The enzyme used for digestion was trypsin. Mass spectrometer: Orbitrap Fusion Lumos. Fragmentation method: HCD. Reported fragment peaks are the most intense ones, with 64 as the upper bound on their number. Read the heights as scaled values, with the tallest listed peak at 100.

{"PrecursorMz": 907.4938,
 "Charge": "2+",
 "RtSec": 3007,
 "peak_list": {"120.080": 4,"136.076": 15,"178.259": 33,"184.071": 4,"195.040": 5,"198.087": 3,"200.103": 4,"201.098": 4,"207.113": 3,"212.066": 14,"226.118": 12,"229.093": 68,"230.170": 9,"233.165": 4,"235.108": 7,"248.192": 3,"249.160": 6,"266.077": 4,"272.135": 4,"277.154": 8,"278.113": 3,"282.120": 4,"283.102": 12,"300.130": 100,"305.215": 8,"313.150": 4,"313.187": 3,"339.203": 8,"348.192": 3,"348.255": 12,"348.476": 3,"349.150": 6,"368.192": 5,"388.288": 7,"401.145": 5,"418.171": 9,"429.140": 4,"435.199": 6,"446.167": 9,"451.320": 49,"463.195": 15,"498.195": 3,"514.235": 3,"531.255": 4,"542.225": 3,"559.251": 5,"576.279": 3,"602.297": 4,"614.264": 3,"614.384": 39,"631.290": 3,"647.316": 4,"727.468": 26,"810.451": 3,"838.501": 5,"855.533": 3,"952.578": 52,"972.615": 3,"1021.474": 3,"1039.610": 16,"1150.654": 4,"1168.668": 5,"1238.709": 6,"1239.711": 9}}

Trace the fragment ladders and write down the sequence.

Precursor at m/z 907.4938 and 2+, hence neutral mass 1812.973 Da.

y-ion series, C-terminus onward, starting at 19.018 (water plus a proton):
y1 451.320: +432.302 = K(+304.21)
y2 614.384: +163.064 = Y
y3 727.468: +113.084 = L/I
y4 855.533: +128.065 = Q
y5 952.578: +97.045 = P
y6 1039.610: +87.032 = S
y8 1238.709: +199.099 = a gap, perhaps A + Q
How far from the last y ion to MH+? 575.27 = a gap, left open

b series, read from the N-terminus, beginning at a proton (1.007):
b2 229.093: +228.086 = a gap, perhaps M + P, or N + N
b3 300.130: +71.037 = A
b4 463.195: +163.065 = Y
b5 576.279: +113.084 = L/I
b6 647.316: +71.037 = A

b 647.316 plus y 1039.610 differs from the neutral mass plus two protons by 128.06 = Q

Reading, N- to C-terminus: {228.086}AYLAQSPQLYK[TMTpro] (unresolved stretches are given as masses). Any L could be I.

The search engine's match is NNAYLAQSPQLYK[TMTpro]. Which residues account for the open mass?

228.086 = NN (calculated 228.086)
The whole peptide comes to 1812.969 Da, against 1812.973 measured.

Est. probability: 99%
Peak labels: 136.076: imm(Y), 200.103: int. AQ, 201.098: a2, 207.113: int. AY-CO, 212.066: b2-NH3, 226.118: int. PQ, 229.093: b2, 235.108: int. AY, 249.160: int. YL-CO, 272.135: a3, 277.154: int. YL, 282.120: b3-H2O, 283.102: b3-NH3, 300.130: b3, 305.215: whole tag, 313.150: int. QSP, 313.187: int. LAQ, 339.203: int. PQL, 348.192: int. AYL, 349.150: int. NAY, 435.199: a4, 446.167: b4-NH3, 451.320: y1, 463.195: b4, 559.251: b5-NH3, 576.279: b5, 614.384: y2, 647.316: b6, 727.468: y3, 838.501: y4-NH3, 855.533: y4, 952.578: y5, 1039.610: y6, 1150.654: y7-NH3, 1238.709: y8, 1239.711: y8 iso1